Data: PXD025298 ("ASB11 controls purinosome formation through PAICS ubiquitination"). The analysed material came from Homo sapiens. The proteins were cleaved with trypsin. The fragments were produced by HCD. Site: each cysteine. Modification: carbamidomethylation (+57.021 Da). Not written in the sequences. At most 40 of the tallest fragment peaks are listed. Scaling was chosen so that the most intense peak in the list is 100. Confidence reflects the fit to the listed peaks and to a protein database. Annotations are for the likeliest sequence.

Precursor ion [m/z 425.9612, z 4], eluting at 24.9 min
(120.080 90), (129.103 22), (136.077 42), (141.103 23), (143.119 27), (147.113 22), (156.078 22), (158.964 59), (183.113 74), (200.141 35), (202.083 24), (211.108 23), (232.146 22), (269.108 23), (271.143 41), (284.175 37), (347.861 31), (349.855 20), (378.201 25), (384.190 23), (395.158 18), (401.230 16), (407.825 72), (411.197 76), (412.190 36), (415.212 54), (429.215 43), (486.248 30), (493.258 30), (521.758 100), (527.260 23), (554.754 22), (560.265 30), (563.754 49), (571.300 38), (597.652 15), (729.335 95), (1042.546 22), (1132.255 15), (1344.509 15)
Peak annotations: y1-H2O = 129.10, y1 = 147.11, a2 = 200.14, internal SN = 202.08, b2-NH3 = 211.11, internal MH = 269.11, y2 = 284.18, b4-H2O = 411.20, b4-NH3 = 412.19, y3 = 415.21, b4 = 429.22, y7++ = 486.25, y8++ = 521.76, b5 = 560.27, y9++ = 571.30, y6 = 729.34, y8 = 1042.55
Sequence: QVSNMVAK[+114.0429]NAEMHK, probability 99%
Modified residues: a diglycine remnant of ubiquitin on K8
Molecular formula: C69H117N23O23S2
Theoretical neutral mass: 1699.8134 Da
Precursor mass error: +1.3 ppm
Intensity explained: 48%
Backbone bonds with an ion: 8 of 13
Source protein: DNA-dependent protein kinase catalytic subunit (PRKDC, P78527)
Residues: 322-335
Protein's organism: Homo sapiens
Neutral mass: 1699.816 Da
Stretches of unproven order: Q1-N4, N9-E11